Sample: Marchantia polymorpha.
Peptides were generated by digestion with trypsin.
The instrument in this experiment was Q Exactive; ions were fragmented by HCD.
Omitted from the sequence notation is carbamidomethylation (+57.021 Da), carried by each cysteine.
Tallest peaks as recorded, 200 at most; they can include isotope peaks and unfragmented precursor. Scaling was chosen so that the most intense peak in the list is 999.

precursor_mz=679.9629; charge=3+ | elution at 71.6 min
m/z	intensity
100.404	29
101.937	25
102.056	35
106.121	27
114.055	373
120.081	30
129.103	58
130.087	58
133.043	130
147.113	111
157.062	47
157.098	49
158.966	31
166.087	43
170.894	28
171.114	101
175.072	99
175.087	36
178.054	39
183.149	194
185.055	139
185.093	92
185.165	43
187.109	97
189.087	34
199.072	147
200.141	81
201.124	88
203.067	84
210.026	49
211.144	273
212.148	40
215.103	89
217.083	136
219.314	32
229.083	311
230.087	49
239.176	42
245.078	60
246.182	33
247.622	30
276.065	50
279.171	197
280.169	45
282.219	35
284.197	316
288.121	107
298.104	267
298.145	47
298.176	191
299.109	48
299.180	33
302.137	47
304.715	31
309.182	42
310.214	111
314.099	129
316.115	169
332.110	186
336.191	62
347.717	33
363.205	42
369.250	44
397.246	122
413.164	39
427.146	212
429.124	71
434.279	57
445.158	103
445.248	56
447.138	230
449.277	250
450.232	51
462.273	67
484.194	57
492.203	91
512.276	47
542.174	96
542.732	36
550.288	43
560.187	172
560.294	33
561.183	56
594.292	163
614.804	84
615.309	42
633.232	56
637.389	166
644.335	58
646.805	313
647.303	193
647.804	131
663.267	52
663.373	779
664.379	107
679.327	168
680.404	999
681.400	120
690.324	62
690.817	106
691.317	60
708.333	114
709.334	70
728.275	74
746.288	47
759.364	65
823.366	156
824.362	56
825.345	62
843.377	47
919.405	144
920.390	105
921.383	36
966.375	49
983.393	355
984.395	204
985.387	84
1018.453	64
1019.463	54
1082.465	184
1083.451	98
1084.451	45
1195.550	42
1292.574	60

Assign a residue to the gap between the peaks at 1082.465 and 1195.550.
The interval measures 113.085 and matches leucine or isoleucine (L/I), residue mass 113.084.

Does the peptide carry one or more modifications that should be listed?
Yes, namely acetylation on the N-terminus and oxidation on M17.

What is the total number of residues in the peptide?
19 residues long.

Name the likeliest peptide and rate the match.
[+42.0106]-ADSEDVSPLVCDNGSGM[+15.9949]VK
Confidence: very high, 99%

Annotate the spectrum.
- y1, 147.113
- y2, 246.182
- y6, 594.292
- y7, 708.333
- y8, 823.366
- y9, 983.393
- y9^2, 492.203
- y10, 1082.465
- y11, 1195.550
- y12^2, 646.805
- y13^2, 690.324
- b1, 114.055
- b2, 229.083
- b3, 316.115
- b4, 445.158
- b5, 560.187
- b7, 746.288
- y1-H2O, 129.103
- y1-NH3, 130.087
- y7-CH4SO, 644.335
- y8-CH4SO, 759.364
- y9-NH3, 966.375
- y12-CH4SO^2, 614.804
- b3-H2O, 298.104
- b4-H2O, 427.146
- b5-H2O, 542.174
- b7-H2O, 728.275
- a3, 288.121
- internal SPL-H2O, 280.169
- internal SPL, 298.176
- internal DVS, 302.137
- internal PLV, 310.214
- internal DSE-H2O, 314.099
- internal DSE, 332.110
- internal VSPL, 397.246
- internal DSED, 447.138
- immonium E, 102.056
- immonium C(cam), 133.043
- b2 M+1, 230.087
- b3-H2O M+1, 299.109
- internal SPL M+1, 299.180
- y12-CH4SO^2 M+1, 615.309
- y12^2 M+1, 647.303
- y12^2 M+2, 647.804
- y7 M+1, 709.334
- y8 M+1, 824.362
- y9 M+1, 984.395